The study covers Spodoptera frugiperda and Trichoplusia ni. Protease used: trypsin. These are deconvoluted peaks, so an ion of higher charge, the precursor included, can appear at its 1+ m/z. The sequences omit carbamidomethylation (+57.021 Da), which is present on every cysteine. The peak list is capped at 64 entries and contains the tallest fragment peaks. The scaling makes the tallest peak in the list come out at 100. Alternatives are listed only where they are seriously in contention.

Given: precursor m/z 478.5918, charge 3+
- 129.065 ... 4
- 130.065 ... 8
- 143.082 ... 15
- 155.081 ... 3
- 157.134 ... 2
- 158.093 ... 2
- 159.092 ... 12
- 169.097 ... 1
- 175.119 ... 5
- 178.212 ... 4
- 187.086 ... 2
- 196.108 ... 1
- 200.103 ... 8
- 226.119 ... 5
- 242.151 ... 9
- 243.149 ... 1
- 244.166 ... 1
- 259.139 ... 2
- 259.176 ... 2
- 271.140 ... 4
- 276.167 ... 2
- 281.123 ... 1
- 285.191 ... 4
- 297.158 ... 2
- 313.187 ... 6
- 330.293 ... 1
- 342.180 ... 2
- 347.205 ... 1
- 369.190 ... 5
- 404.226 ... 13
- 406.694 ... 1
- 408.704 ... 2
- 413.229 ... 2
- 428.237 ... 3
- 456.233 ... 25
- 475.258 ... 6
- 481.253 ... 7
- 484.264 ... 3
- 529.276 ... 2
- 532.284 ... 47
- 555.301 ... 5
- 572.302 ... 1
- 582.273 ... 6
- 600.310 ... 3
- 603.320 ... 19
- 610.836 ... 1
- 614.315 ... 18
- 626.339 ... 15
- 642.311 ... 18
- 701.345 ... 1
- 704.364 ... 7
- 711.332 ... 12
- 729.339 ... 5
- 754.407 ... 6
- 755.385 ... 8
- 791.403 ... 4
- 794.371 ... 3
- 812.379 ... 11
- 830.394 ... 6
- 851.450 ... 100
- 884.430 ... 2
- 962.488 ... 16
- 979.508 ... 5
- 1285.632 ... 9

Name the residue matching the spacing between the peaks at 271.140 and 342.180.
Gap 71.040: alanine (A), residue mass 71.037.

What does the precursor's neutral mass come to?
Multiplying (m/z − 1.00728) by 3 gives a neutral mass of 1432.754 Da.

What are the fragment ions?
143.082  b2
158.093  y1-NH3
175.119  y1
196.108  b3-H2O
200.103  int AAG
242.151  int GAL
259.139  y2-NH3
271.140  b4
276.167  y2
297.158  int PQA
313.187  int ALQ
342.180  b5
369.190  y7-NH3²⁺
413.229  y3
481.253  y9-H2O²⁺
484.264  y4
555.301  y5
610.836  y12²⁺
626.339  y6
791.403  b9-NH3
851.450  y8
962.488  y9-NH3
979.508  y9

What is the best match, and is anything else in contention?
1) AAAGALQPQAAAHTR, firm

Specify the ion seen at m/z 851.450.
m/z 851.450 is labelled y8, which refers to the last 8 residues (PQAAAHTR), charge 1+.

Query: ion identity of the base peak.
The peak at m/z 851.450 is y8: the last 8 residues (PQAAAHTR), charge 1+.

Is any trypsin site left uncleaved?
None were missed.